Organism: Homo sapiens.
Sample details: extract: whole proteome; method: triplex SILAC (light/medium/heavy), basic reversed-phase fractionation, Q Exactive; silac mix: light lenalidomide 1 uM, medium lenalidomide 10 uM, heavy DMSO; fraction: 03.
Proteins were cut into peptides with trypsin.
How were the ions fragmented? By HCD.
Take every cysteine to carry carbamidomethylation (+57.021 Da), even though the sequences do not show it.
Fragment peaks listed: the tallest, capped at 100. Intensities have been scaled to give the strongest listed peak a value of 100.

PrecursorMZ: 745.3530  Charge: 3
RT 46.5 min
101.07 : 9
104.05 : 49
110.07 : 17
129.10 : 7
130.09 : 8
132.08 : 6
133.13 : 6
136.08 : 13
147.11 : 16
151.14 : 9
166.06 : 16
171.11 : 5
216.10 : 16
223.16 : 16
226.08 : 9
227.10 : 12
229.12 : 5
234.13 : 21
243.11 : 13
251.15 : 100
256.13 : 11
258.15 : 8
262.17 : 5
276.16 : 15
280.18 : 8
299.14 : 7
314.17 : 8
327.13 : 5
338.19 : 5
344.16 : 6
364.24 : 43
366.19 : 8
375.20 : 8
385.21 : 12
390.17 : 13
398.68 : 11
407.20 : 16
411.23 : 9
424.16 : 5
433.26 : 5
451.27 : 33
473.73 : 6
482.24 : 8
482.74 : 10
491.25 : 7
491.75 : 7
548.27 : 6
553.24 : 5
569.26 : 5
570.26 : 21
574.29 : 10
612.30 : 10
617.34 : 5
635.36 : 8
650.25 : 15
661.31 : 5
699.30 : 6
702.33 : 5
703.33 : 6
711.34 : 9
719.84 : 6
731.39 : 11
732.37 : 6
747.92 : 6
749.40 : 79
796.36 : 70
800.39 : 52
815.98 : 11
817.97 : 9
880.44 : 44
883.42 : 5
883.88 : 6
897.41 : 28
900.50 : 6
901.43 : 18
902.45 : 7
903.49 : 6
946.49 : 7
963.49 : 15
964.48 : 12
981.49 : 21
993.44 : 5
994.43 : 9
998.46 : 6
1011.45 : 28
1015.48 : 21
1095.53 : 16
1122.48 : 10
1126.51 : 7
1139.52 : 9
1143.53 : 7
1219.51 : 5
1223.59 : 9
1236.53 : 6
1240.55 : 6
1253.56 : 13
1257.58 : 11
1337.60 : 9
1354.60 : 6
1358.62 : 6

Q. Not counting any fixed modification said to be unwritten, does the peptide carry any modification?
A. No, none.

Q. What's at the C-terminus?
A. Lysine, symbol K.

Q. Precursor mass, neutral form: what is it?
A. It is 2233.037 Da, since (m/z − 1.00728) × 3 gives that value.

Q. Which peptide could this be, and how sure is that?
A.
- LHISPSNMTNQNTPEYMEK, 90%

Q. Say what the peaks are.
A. 101.07 -> Q immonium; 104.05 -> M immonium; 110.07 -> H immonium; 129.10 -> y1-H2O; 130.09 -> y1-NH3; 136.08 -> Y immonium; 147.11 -> y1; 216.10 -> internal-TN; 223.16 -> a2; 227.10 -> internal-PE; 243.11 -> internal-NQ; 251.15 -> b2; 258.15 -> y2-H2O; 276.16 -> y2; 299.14 -> internal-PSN; 338.19 -> internal-HIS; 344.16 -> internal-TNQ; 364.24 -> b3; 375.20 -> b7^2+; 385.21 -> internal-ISPS; 390.17 -> y3-NH3; 398.68 -> y6^2+; 407.20 -> y3; 424.16 -> internal-EYM; 433.26 -> b4-H2O; 451.27 -> b4; 482.24 -> b9-H2O^2+; 482.74 -> b9-NH3^2+; 491.25 -> b9^2+; 491.75 -> b9^2+ M+1; 548.27 -> b10^2+; 553.24 -> y4-NH3; 570.26 -> y4; 612.30 -> b11^2+; 617.34 -> b6-H2O; 635.36 -> b6; 699.30 -> y5; 711.34 -> b13-NH3^2+; 719.84 -> b13^2+; 731.39 -> b7-H2O; 732.37 -> b7-NH3; 749.40 -> b7; 796.36 -> y6; 880.44 -> b8; 883.88 -> y15-NH3^2+; 897.41 -> y7; 981.49 -> b9; 993.44 -> y8-H2O; 994.43 -> y8-NH3; 1011.45 -> y8; 1095.53 -> b10; 1122.48 -> y9-NH3; 1139.52 -> y9; 1223.59 -> b11; 1236.53 -> y10-NH3; 1253.56 -> y10; 1354.60 -> y11